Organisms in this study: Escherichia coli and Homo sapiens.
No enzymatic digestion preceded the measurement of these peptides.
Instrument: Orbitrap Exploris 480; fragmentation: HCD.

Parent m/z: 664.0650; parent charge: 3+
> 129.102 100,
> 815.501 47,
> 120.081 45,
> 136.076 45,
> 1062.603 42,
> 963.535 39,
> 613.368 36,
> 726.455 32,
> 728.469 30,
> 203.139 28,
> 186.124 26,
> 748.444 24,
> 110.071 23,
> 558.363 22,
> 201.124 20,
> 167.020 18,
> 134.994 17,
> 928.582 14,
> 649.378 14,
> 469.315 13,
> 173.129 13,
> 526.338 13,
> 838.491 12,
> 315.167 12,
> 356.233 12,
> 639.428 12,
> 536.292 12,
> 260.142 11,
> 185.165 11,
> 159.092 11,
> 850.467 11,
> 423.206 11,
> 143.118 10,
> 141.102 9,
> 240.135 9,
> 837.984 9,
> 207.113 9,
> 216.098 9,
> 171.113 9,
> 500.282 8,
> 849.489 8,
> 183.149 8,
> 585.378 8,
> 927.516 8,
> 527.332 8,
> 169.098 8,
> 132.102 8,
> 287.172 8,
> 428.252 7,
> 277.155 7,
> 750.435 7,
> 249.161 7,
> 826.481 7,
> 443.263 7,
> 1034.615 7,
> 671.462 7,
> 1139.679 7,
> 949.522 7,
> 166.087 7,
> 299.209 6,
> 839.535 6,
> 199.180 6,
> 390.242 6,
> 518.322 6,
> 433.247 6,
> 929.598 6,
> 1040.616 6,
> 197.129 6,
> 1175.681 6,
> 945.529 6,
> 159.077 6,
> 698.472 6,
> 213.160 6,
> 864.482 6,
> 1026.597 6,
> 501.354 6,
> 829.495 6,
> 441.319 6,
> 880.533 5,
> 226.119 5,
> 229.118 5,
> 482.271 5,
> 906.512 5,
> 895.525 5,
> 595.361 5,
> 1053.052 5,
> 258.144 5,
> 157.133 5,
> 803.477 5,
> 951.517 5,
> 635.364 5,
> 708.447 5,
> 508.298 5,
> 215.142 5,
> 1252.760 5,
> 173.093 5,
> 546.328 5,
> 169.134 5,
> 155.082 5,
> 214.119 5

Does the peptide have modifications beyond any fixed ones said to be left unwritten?
No, there is none to report.

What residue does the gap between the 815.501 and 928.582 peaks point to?
The peaks are 113.081 apart, matching leucine or isoleucine (L/I) with residue mass 113.084.

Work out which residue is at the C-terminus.
A, alanine.

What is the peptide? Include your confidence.
MKYILVTGGVISGIGKGIIA
Reliability: almost certain

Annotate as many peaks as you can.
mz,ion
136.076,immonium Y
203.139,y2
214.119,internal GGV
216.098,internal TGG
240.135,internal VTG-H2O
258.144,internal VTG
260.142,b2
299.209,internal IGK
315.167,internal VTGG
356.233,internal GIGK
390.242,internal YIL
423.206,b3
482.271,b9++
508.298,a4
536.292,b4
558.363,y6
613.368,y14-NH3++
649.378,b5
728.469,y8
748.444,b6
815.501,y9
837.984,b17++
838.491,b17++ 13C
849.489,b7
906.512,b8
928.582,y10
945.529,b9-H2O
963.535,b9
1034.615,a10
1062.603,b10
1175.681,b11

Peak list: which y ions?
y2, y6, y8, y9 and y10.

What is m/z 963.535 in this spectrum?
At m/z 963.535: b9, corresponding to the first 9 residues (MKYILVTGG), charge 1+.

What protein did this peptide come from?
CTP synthase 1 (CTPS1, P17812, Homo sapiens), residues 1 to 20 (not unique: other genes encoding it, 1).